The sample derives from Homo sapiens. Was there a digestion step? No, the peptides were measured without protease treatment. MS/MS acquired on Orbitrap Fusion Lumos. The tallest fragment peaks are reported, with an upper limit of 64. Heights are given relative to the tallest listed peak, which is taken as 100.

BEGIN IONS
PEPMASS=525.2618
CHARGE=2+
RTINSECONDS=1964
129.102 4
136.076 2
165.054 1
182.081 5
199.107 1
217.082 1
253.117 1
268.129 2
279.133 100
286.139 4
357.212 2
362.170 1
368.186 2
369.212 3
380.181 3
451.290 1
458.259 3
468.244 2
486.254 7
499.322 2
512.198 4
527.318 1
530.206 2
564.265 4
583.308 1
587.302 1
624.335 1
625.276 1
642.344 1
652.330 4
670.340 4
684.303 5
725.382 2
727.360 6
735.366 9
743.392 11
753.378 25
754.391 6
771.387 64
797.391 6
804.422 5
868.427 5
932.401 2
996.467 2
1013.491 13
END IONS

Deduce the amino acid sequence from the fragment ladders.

The precursor m/z of 525.2618 at charge 2+ translates to a neutral mass of 1048.509 Da.

y-ion ladder, read starting at the C-terminus, from H2O plus a proton (19.018):
y1 182.081: +163.063 = Y
y2 279.133: +97.052 = P
y3 380.181: +101.048 = T
y5 564.265: +184.084 = maybe P + S; order not shown
Gap between the last y ion and the whole peptide (MH+): 485.25 = a gap of unknown composition

b series read N-terminus first; origin at a proton (1.007):
b ion 357.212: +356.205 = a gap of unknown composition
b ion 486.254: +129.042 = E
b ion 583.308: +97.054 = P
b ion 670.340: +87.032 = S
b ion 771.387: +101.047 = T
Difference between MH+ less water and the last b ion: 260.12 = maybe L/I + M(+15.99), or P + Y; order not shown

So far the sequence reads <356.205>EPSTPY, with masses in place of the unread parts.

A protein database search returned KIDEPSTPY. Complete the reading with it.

Gap 356.205 -> KID (356.206)
Calculated mass 1048.508 Da; observed 1048.509 Da.

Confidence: 0.99
Ion assignments: y2 279.133, b7 771.387, b7-H2O 753.378, a7 743.392, b4 486.254, y1 182.081, b6 670.340, int. PST 286.139, b6-H2O 652.330, y5 564.265, y3 380.181, a4 458.259, int. PST-H2O 268.129, immonium Y 136.076, b3 357.212, b4-H2O 468.244, a6 642.344, int. TP 199.107, b5 583.308, y3-H2O 362.170